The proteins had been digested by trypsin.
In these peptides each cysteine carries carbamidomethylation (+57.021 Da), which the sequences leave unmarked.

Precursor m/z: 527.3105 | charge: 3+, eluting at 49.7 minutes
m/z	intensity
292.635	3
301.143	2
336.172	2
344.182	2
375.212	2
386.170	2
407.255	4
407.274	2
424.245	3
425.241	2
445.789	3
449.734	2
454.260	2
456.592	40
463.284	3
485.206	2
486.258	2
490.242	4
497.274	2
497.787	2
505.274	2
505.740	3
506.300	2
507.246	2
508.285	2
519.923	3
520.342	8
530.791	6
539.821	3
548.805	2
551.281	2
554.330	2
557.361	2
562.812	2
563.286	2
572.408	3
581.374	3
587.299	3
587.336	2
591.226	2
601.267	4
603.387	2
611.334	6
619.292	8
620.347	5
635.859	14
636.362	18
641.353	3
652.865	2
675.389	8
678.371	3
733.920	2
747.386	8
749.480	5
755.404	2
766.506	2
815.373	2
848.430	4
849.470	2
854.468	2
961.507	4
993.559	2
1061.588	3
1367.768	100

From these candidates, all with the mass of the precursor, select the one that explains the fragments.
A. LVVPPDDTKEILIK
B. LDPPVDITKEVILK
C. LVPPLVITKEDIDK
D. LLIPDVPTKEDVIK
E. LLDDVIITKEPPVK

Final answer: C, LVPPLVITKEDIDK.

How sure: 99%
Ion assignments:
| m/z | ion |
|---|---|
| 1367.77 | y12+ |
| 456.59 | y12+++ |
| 636.36 | y11++ isotope |
| 635.86 | y11++ |
| 520.34 | b5+ |
| 747.39 | y6+ |
| 675.39 | y12-H2O++ |
| 619.29 | y5+ |
| 530.79 | y9++ |
| 848.43 | y7+ |
| 961.51 | y8+ |
| 407.26 | b4+ |
| 601.27 | y5-H2O+ |
| 490.24 | y4+ |
| 424.25 | y11+++ |
| 587.34 | y10++ |
| 733.92 | y13++ |
| 301.14 | y5-H2O++ |